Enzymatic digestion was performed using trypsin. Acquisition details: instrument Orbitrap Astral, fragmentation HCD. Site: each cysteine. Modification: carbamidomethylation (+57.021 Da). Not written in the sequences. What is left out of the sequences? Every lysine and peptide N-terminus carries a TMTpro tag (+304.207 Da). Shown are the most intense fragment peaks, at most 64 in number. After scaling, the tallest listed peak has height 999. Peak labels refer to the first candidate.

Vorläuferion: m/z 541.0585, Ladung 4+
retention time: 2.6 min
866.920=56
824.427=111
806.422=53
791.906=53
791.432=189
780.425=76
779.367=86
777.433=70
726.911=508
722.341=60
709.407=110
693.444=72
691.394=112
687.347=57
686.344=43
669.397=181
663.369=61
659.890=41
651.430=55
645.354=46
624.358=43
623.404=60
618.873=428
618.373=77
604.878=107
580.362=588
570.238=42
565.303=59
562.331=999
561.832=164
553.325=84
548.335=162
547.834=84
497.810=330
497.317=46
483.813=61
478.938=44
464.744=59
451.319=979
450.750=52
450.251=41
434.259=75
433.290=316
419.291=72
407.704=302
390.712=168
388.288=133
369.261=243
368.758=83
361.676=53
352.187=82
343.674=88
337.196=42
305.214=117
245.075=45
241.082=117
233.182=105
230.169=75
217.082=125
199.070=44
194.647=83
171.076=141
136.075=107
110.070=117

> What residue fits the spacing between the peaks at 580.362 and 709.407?
It works out to 129.045, which fits glutamate (E) (residue mass 129.043).

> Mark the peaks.
562.331 b(4)²⁺, 451.319 y(1), 580.362 y(2), 726.911 b(7)²⁺, 618.873 b(5)²⁺, 497.810 b(3)²⁺, 433.290 b(2)²⁺, 369.261 b(1)²⁺, 791.432 b(8)²⁺, 669.397 b(6)²⁺, 217.082 internal TD, 305.214 tag ion, 691.394 y(3)-H2O, 824.427 y(4), 709.407 y(3), 553.325 b(4)-H2O²⁺, 806.422 y(4)-H2O, 245.075 internal DE, 199.070 internal TD-H2O

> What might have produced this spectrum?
{"KQEELTDEEK": 0.99}

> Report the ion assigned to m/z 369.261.
m/z 369.261 corresponds to b(1)²⁺, i.e. the first residue (K), charge 2+.

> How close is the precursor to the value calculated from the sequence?
The theoretical value, m/z 541.0597, yields a relative error of -2.2 ppm.